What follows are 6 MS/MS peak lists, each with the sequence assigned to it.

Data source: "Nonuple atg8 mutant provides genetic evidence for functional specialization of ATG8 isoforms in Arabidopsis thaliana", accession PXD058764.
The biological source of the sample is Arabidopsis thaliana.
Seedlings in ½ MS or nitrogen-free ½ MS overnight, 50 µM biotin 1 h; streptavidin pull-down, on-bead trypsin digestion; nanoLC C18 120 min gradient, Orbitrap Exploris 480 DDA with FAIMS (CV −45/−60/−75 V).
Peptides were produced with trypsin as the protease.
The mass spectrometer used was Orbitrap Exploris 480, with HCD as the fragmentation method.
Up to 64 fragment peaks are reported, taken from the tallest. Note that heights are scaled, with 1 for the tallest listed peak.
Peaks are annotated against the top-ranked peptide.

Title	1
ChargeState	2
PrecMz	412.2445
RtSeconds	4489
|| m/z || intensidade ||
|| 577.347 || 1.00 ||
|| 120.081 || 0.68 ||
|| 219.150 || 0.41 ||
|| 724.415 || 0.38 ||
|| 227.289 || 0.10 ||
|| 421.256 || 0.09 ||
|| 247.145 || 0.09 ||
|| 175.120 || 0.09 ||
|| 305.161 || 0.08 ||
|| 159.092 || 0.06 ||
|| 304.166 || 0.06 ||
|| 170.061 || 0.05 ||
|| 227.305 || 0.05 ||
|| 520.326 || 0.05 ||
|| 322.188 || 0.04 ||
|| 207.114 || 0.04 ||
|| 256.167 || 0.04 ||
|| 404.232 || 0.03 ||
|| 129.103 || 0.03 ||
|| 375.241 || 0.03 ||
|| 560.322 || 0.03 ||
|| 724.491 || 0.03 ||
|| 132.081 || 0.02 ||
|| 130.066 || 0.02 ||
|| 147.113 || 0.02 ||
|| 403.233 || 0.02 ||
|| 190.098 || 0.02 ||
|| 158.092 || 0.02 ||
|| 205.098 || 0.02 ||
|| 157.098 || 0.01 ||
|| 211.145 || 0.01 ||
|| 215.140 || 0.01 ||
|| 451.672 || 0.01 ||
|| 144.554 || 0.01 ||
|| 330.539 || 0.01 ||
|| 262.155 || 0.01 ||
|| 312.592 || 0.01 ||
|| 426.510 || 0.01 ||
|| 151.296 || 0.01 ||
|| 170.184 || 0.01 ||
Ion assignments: [(120.081, "Imm-F"), (129.103, "GV-CO internal"), (157.098, "GV internal"), (158.092, "y1-NH3"), (175.120, "y1"), (205.098, "FG internal"), (219.150, "a2"), (247.145, "b2"), (256.167, "GVV internal"), (304.166, "b3"), (305.161, "y2-NH3"), (322.188, "y2"), (375.241, "a4"), (403.233, "b4"), (404.232, "y3-NH3"), (421.256, "y3"), (520.326, "y4"), (560.322, "y5-NH3"), (577.347, "y5"), (724.415, "y6")]
Top candidate: VFGVVFR
Chance of being right: 0.99

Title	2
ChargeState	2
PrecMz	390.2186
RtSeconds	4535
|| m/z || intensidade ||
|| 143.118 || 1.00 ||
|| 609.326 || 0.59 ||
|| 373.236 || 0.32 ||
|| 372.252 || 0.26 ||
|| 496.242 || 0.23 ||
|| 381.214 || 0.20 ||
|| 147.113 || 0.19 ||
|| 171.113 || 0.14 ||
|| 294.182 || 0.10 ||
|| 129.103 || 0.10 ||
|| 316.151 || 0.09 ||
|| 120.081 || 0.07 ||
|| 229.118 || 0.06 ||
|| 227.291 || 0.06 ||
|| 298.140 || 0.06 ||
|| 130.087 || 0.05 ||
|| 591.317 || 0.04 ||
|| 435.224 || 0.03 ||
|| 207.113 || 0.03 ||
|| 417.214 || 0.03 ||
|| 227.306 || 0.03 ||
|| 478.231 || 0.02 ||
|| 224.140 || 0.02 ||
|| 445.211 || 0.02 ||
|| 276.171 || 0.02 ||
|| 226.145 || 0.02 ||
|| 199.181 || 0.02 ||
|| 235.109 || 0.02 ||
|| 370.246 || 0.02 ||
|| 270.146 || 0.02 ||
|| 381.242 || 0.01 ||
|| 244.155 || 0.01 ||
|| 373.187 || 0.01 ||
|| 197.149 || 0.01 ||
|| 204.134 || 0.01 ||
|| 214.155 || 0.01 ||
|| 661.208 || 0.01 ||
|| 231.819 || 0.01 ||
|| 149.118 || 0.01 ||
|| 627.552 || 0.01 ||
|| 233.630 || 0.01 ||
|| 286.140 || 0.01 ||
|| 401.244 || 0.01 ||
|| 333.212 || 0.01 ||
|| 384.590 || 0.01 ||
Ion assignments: [(120.081, "Imm-F"), (129.103, "y1-H2O"), (130.087, "y1-NH3"), (143.118, "a2"), (147.113, "y1"), (171.113, "b2"), (207.113, "SF-CO internal"), (229.118, "ID internal"), (235.109, "SF internal"), (276.171, "y2-H2O"), (294.182, "y2"), (298.140, "IDS-H2O internal"), (316.151, "IDS internal"), (381.214, "y3"), (478.231, "y4-H2O"), (496.242, "y4"), (591.317, "y5-H2O"), (609.326, "y5")]
Top candidate: GIIDSFK
Chance of being right: 0.98

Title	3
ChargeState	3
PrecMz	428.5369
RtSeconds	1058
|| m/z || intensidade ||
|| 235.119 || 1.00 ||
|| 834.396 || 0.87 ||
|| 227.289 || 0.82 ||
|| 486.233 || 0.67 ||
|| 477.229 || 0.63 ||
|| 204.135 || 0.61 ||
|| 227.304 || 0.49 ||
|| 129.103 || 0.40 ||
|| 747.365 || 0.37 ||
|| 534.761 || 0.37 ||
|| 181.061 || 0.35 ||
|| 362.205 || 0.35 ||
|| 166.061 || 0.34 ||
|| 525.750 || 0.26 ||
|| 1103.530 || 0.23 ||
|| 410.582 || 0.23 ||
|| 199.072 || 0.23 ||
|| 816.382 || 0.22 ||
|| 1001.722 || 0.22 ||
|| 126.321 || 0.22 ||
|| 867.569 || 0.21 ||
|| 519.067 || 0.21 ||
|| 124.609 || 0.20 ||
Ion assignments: [(129.103, "y1-H2O"), (199.072, "b2-NH3"), (204.135, "y2"), (235.119, "PH internal"), (362.205, "y4"), (477.229, "y5"), (486.233, "y11++"), (525.750, "y12-H2O++"), (534.761, "y12++"), (747.365, "y9"), (816.382, "y10-H2O"), (834.396, "y10")]
Top candidate: SQPHSGGGVDSAGK
Chance of being right: 0.99

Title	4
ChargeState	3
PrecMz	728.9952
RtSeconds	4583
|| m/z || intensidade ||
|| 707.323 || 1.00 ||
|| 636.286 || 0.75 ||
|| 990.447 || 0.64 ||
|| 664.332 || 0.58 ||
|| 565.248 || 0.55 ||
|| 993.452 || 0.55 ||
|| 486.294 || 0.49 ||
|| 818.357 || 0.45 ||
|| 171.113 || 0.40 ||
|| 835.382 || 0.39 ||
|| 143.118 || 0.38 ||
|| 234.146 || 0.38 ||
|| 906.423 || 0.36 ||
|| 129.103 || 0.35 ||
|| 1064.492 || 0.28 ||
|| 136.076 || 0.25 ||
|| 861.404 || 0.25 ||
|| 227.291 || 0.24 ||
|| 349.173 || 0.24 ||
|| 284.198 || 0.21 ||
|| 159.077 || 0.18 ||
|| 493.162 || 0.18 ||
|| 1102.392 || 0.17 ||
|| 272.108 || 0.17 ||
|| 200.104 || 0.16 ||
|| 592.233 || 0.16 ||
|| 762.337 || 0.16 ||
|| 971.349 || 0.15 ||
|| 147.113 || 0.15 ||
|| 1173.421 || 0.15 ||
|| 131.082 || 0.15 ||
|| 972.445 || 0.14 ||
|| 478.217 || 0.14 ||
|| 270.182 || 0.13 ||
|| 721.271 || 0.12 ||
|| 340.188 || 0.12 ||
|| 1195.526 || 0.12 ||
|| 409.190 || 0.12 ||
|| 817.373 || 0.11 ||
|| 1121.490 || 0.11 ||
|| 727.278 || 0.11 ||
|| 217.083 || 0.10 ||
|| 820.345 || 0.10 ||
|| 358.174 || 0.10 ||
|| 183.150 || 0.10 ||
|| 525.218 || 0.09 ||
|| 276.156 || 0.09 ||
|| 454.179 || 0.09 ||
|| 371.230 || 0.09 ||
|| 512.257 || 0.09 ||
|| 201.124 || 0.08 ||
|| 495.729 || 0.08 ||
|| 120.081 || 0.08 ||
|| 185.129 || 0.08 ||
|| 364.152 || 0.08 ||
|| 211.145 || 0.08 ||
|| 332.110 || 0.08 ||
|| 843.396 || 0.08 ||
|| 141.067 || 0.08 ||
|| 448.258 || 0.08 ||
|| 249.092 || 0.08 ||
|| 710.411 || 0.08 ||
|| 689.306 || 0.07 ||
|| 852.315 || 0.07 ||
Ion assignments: [(129.103, "y1-H2O"), (131.082, "AS-CO internal"), (141.067, "AS-H2O internal"), (143.118, "a2"), (147.113, "y1"), (159.077, "AS internal"), (171.113, "b2"), (200.104, "AQ internal"), (201.124, "VT internal"), (217.083, "SE internal"), (234.146, "y2"), (249.092, "TM[Oxidation] internal"), (270.182, "b3"), (332.110, "SED internal"), (349.173, "y3"), (358.174, "ASAQ internal"), (371.230, "b4"), (409.190, "y8-H2O++"), (478.217, "y4"), (493.162, "TM[Oxidation]ED internal"), (565.248, "y5"), (636.286, "y6"), (689.306, "y7-H2O"), (707.323, "y7"), (762.337, "b7"), (817.373, "y8-H2O"), (818.357, "y8-NH3"), (835.382, "y8"), (843.396, "b8-H2O"), (861.404, "b8"), (906.423, "y9"), (972.445, "b9-H2O"), (990.447, "b9"), (993.452, "y10"), (1064.492, "y11"), (1121.490, "b10"), (1195.526, "y12")]
Top candidate: GLVTM[Oxidation]EDVEMASAQAASEDSK
Chance of being right: 0.99

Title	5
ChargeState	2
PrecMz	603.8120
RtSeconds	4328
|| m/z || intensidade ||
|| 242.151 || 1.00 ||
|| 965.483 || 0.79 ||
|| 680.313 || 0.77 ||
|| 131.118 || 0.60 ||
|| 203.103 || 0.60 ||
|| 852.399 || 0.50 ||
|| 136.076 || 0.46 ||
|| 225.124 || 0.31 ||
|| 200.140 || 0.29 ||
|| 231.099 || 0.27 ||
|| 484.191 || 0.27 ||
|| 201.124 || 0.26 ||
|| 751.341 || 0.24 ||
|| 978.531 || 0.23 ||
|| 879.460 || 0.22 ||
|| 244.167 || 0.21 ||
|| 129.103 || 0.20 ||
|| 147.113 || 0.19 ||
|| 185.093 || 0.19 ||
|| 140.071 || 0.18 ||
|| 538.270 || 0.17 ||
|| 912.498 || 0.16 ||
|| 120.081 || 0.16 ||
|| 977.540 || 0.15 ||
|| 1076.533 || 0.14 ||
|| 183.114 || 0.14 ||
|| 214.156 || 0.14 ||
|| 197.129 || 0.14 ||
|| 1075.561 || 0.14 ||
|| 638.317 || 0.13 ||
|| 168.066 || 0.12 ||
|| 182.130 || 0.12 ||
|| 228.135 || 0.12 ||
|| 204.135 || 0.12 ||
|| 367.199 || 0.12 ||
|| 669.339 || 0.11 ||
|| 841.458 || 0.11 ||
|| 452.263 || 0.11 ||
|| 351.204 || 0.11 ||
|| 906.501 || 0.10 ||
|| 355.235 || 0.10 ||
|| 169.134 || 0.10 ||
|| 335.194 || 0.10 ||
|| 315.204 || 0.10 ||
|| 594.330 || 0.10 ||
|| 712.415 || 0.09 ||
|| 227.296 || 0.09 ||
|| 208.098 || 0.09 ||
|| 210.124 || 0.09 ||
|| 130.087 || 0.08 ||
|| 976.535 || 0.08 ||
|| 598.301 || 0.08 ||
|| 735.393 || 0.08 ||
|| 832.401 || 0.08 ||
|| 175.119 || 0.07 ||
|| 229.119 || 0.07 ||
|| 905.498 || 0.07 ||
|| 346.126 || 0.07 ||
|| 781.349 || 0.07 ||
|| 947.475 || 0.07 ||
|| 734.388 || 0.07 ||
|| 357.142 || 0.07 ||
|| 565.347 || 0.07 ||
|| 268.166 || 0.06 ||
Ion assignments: [(129.103, "y1-H2O"), (130.087, "y1-NH3"), (147.113, "y1"), (214.156, "a2"), (225.124, "b2-NH3"), (242.151, "b2"), (268.166, "APV internal"), (335.194, "y3"), (346.126, "PVC[Methylthio] internal"), (355.235, "b3"), (484.191, "y4"), (538.270, "y10-H2O++"), (680.313, "y6"), (852.399, "y8"), (947.475, "y9-H2O"), (965.483, "y9")]
Top candidate: LQLTAPVC[Methylthio]TSK
Chance of being right: 0.99

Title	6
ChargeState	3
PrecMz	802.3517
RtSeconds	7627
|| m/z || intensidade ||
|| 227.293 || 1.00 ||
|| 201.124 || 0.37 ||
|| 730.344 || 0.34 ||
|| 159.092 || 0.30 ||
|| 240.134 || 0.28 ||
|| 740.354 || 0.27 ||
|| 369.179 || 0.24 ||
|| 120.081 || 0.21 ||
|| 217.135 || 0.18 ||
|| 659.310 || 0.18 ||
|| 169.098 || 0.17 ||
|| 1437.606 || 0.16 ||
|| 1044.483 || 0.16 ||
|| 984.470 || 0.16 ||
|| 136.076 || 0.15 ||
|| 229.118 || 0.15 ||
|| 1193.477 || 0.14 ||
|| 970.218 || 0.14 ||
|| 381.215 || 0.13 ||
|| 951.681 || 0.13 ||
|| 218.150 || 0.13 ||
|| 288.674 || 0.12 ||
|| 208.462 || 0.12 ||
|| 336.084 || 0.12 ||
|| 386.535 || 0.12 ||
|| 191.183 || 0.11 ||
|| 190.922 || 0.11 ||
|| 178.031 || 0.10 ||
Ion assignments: [(120.081, "Imm-F"), (136.076, "Imm-Y"), (159.092, "Imm-W"), (169.098, "PA internal"), (201.124, "a2"), (218.150, "y2"), (229.118, "b2"), (240.134, "PAA internal"), (336.084, "C[Methylthio]W internal"), (369.179, "PAAE internal"), (381.215, "y3"), (659.310, "y5"), (730.344, "y6"), (1044.483, "y8"), (1193.477, "y9"), (1437.606, "y11")]
Top candidate: DLPAAELEEPFC[Methylthio]WQAYDYAK
Chance of being right: 0.90